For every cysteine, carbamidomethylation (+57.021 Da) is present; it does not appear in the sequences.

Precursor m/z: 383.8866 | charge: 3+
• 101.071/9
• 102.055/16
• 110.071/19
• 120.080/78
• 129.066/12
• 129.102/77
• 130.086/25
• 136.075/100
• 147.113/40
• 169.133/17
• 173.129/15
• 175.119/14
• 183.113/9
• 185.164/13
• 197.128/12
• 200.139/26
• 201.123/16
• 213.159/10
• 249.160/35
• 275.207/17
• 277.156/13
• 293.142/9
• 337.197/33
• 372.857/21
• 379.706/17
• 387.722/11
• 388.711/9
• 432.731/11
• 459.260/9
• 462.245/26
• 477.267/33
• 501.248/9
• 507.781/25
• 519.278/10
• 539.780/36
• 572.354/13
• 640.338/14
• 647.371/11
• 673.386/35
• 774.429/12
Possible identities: {"YLVTPVSDKK": "toss-up, 50%", "YIVTPVSDKK": "toss-up, 50%"}
The sequence fits with Ile and with Leu.
Fragment assignments under the best match:
  129.102 y1-18
  130.086 y1-17
  136.075 Y immonium
  147.113 y1
  249.160 a2
  275.207 y2
  277.156 b2
  337.197 y6(2+)
  387.722 y7(2+)
  459.260 b4-18
  477.267 b4
  673.386 b6
  774.429 y7

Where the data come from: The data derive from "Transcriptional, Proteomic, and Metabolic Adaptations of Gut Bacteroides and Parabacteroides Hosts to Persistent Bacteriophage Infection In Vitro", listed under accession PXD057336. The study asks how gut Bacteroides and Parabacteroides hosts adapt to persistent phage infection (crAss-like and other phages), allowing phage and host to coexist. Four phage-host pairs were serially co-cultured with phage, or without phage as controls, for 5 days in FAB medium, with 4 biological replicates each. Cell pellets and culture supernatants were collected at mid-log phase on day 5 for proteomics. Protease used: trypsin. Spectra from Orbitrap Exploris 480, fragmentation method HCD.